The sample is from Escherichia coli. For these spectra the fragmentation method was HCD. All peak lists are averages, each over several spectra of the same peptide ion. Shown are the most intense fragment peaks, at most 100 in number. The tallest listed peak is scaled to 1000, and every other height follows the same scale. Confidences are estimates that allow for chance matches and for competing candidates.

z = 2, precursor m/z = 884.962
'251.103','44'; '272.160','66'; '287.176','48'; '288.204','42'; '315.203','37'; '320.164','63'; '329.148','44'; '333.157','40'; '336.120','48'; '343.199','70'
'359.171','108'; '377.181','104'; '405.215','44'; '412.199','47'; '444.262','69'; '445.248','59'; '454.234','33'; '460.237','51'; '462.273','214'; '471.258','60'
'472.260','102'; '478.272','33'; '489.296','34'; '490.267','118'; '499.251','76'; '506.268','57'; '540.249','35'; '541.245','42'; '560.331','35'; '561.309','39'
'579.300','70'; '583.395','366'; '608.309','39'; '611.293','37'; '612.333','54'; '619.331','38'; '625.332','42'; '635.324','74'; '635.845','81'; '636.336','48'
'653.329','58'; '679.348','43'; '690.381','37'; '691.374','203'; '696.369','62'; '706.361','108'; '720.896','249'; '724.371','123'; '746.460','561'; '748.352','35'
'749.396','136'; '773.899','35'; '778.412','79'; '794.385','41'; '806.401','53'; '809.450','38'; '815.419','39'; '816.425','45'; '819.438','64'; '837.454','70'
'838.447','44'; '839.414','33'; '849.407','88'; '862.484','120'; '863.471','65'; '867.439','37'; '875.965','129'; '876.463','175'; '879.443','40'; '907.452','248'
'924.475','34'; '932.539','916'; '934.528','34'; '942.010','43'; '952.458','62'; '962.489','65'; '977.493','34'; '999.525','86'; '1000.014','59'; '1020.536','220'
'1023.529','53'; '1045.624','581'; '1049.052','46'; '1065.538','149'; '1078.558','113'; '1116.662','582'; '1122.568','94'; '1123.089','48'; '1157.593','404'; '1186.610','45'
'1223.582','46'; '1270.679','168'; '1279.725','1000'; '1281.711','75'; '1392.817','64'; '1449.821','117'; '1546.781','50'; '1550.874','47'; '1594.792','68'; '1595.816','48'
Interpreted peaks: 329.148: b4; 471.258: a6; 489.296: y3; 499.251: b6; 560.331: y4; 579.300: y9++; 612.333: b7; 635.845: y10++; 636.336: y10++ isotope; 691.374: y5; 720.896: y12++; 749.396: b8; 778.412: y13++; 806.401: y6; 819.438: y14-NH3++; 862.484: b9; 875.965: precursor-H2O++; 876.463: precursor-NH3++; 907.452: y7; 1020.536: y8; 1078.558: b11; 1157.593: y9; 1270.679: y10; 1594.792: b15; 1595.816: b15 isotope
Candidate: GGVDGLLHITDMAWKR
Confidence: almost certain
Mods: none | Elemental formula: C78H125N23O22S | Bonds covered: 11 of 15 | Taxon: Escherichia coli | Residues the ladder does not order: G1-V3, G5-L6, W14-K15